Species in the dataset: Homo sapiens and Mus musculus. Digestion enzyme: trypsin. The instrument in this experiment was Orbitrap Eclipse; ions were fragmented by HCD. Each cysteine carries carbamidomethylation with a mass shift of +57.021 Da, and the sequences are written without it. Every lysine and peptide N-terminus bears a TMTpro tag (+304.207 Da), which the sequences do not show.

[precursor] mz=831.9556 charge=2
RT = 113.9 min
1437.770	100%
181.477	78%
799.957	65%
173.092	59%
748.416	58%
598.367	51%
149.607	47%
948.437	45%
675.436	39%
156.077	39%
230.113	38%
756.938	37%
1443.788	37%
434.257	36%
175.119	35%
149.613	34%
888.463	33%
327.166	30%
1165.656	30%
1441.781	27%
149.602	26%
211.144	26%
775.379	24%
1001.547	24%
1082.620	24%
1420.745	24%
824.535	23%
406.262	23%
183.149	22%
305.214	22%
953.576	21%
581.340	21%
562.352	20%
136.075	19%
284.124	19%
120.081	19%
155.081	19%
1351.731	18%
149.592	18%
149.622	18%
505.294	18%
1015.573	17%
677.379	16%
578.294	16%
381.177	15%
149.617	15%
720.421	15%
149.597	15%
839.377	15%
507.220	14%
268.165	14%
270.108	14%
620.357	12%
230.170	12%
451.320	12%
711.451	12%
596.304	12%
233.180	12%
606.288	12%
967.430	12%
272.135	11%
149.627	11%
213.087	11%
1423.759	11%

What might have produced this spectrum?
EM(+15.99)EELIPLVNR [confident, 99%]

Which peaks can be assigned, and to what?
175.119 (y1), 272.135 (y2-NH3), 305.214 (tag ion), 406.262 (a1), 434.257 (b1), 581.340 (y5-NH3), 598.367 (y5), 711.451 (y6), 775.379 (b4-CH4SO), 799.957 (parent-CH4SO²⁺), 824.535 (y7), 839.377 (b4), 888.463 (b5-CH4SO), 953.576 (y8), 1001.547 (b6-CH4SO), 1082.620 (y9), 1165.656 (y10-CH4SO)

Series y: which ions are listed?
y1, y5, y6, y7, y8 and y9.

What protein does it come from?
Dynamin-3 (DNM3, Q9UQ16, Homo sapiens), residues 5 to 15 (shared; other genes: 1).

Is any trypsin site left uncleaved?
No missed sites.

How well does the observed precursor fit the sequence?
The mass error is -1.0 ppm, as the calculated m/z is 831.9564.